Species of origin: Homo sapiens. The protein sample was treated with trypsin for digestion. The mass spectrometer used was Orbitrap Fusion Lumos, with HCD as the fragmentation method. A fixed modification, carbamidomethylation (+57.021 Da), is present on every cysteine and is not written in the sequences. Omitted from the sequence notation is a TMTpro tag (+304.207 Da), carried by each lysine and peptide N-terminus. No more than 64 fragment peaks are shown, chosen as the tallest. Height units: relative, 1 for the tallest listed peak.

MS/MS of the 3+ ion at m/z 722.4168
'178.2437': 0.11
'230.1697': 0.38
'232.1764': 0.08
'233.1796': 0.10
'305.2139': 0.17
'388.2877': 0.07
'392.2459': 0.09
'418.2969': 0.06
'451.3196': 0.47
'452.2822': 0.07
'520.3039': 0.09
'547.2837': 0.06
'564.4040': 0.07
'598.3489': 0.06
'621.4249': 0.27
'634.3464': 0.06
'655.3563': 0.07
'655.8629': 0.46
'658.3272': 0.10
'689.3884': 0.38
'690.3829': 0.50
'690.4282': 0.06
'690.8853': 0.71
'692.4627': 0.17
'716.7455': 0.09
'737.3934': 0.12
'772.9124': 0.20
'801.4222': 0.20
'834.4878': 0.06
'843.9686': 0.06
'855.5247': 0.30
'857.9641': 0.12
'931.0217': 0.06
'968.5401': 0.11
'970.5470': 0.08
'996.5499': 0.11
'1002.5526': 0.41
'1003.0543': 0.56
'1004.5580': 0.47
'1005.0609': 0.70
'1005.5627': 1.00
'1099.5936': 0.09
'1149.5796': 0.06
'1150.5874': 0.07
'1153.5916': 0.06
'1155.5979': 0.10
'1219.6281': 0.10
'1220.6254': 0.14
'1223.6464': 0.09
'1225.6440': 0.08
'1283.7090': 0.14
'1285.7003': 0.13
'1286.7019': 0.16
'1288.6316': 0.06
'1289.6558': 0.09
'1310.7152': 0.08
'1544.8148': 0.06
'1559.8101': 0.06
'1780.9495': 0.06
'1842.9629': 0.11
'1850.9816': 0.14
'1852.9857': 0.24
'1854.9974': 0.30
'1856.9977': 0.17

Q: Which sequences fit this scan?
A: SQNKEDYAGLK
Confidence in the match: firm, 99%

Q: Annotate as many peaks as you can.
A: 305.21 tag ion, 392.25 b_1, 451.32 y_1, 520.30 b_2, 564.40 y_2, 598.35 b_5 2+, 621.42 y_3, 634.35 b_3, 655.86 b_6 2+, 692.46 y_4, 716.75 prec-NH3 3+, 737.39 b_7 2+, 772.91 b_8 2+, 801.42 b_9 2+, 855.52 y_5, 857.96 b_10 2+, 970.55 y_6, 1099.59 y_7, 1310.72 b_6, 1544.81 b_8

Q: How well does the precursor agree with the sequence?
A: The calculated m/z is 722.4176, so the error is -1.1 ppm.

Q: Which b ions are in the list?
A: b1, b2, b3, b5, b6, b7, b8, b9 and b10.

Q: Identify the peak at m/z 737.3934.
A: m/z 737.3934 is labelled b_7 2+, which refers to the first 7 residues (SQNKEDY), charge 2+.

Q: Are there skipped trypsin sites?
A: 1 skipped, after K4.